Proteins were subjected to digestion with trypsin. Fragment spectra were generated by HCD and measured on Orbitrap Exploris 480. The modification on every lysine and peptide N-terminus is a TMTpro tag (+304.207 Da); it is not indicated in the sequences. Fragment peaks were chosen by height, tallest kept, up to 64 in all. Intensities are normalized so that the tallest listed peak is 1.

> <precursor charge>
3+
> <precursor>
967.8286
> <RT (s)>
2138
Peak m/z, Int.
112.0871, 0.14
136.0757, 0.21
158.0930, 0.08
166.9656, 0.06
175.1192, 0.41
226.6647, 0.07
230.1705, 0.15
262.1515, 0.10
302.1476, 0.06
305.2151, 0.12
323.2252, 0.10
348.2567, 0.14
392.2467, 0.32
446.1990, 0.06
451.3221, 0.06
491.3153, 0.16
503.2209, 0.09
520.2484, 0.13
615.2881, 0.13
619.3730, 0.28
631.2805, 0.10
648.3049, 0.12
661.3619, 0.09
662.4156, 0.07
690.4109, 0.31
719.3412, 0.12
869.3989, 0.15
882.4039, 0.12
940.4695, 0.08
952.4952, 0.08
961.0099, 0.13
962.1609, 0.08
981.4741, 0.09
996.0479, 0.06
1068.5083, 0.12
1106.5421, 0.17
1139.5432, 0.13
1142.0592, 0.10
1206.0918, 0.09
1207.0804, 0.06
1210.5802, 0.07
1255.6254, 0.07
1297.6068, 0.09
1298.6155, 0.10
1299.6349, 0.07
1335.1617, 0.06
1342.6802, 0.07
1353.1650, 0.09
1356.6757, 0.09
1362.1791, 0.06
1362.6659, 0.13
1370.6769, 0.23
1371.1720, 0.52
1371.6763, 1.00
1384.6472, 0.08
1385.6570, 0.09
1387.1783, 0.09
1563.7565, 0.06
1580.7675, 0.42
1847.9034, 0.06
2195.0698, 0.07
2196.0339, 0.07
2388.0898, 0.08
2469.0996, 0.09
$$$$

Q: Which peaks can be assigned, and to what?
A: 175.1192 = y1, 262.1515 = y2, 520.2484 = y6, 648.3049 = y8, 719.3412 = y9, 882.4039 = y10, 981.4741 = y11, 1068.5083 = y12, 1139.5432 = y13, 1210.5802 = y14, 1297.6068 = y15, 1384.6472 = y16, 1580.7675 = y18, 1106.5421 = y24++, 1142.0592 = y25++, 1206.0918 = y26++, 1255.6254 = y27++, 392.2467 = b1, 491.3153 = b2, 619.3730 = b3, 690.4109 = b4, 661.3619 = b10++, 961.0099 = b17++, 158.0930 = y1-NH3, 302.1476 = y3-NH3, 446.1990 = y5-NH3, 503.2209 = y6-NH3, 631.2805 = y8-NH3, 1847.9034 = y21-NH3, 952.4952 = b17-NH3++, 662.4156 = a4, 962.1609 = precursor-NH3+++, 112.0871 = R-NH3 immonium, 136.0757 = Y immonium, 305.2151 = intact tag, 1298.6155 = y15 isotope, 1385.6570 = y16 isotope

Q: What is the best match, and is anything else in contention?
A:
1. SVQAPSYGARPVSSAASVYAGAGGSGSR [0.99]

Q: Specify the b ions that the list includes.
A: b1, b2, b3, b4, b10 and b17.

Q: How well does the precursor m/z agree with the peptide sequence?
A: Compared with the calculated m/z (967.8307), the error amounts to -2.1 ppm.